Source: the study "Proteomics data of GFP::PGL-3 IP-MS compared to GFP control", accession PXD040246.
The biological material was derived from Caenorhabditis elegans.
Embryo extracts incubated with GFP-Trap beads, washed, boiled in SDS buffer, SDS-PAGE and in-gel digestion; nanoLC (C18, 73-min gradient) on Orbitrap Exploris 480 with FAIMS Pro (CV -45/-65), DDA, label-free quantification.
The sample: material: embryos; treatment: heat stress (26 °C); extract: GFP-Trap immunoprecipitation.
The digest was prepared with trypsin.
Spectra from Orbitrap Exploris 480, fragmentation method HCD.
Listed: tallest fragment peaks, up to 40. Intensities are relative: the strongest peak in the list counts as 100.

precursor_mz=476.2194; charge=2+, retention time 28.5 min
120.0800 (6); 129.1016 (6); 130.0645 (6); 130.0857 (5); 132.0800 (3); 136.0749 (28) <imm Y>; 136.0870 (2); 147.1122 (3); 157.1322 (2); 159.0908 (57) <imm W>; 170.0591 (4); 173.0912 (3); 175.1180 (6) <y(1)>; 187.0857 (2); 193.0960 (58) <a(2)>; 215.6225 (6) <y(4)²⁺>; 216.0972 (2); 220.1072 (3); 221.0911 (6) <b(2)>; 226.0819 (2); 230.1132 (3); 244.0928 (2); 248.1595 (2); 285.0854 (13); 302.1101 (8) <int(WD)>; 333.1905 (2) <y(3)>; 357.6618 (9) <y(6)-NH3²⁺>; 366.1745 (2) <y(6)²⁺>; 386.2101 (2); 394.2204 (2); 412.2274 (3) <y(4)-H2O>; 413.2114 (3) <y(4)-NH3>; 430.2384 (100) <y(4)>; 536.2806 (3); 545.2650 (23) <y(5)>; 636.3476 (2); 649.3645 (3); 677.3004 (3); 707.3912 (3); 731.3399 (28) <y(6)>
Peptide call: GYWDPTGR
Reliability: confident, 99%
Runners-up: none
Share of listed intensity explained: 79%
Bonds covered: 5 of 7
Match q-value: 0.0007
Protein's organism: Caenorhabditis elegans
Neutral mass: 950.424 Da
Residues the ladder does not order: G1-Y2, T6-G7